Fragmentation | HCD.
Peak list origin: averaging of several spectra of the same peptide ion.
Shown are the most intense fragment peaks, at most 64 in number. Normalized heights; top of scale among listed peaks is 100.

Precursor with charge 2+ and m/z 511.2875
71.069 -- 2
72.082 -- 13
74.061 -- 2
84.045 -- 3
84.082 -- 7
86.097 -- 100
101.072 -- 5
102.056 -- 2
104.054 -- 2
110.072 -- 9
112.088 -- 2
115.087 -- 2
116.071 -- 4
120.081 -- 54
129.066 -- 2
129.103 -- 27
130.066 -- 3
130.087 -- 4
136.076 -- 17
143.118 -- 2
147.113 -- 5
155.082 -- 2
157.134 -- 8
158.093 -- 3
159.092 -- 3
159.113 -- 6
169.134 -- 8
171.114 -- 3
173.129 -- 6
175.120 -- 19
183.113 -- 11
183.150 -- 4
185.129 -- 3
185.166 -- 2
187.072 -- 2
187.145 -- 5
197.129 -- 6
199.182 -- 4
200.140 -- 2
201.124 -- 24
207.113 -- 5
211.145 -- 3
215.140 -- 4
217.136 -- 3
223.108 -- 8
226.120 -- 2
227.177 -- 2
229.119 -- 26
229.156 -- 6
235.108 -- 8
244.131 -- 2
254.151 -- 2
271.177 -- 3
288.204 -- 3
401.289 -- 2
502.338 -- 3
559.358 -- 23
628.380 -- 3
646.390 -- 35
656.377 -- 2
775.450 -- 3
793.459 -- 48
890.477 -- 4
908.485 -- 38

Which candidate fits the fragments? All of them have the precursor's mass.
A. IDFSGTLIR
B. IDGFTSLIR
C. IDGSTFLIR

Result: A, IDFSGTLIR.

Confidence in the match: 99%
Assigned peaks:
- 86.097: imm(L/I)
- 120.081: imm(F)
- 793.459: y7
- 908.485: y8
- 646.390: y6
- 229.119: b2
- 201.124: a2
- 559.358: y5
- 175.120: y1
- 235.108: internal FS
- 197.129: internal TL-H2O
- 207.113: internal FS-CO
- 187.145: internal TL-CO
- 199.182: internal LI-CO
- 215.140: internal TL
- 890.477: y8-H2O
- 502.338: y4
- 158.093: y1-NH3
- 775.450: y7-H2O
- 271.177: y2-NH3
- 288.204: y2
- 628.380: y6-H2O
- 401.289: y3
- 112.088: imm(R-NH3)
- 227.177: internal LI
- 74.061: imm(T)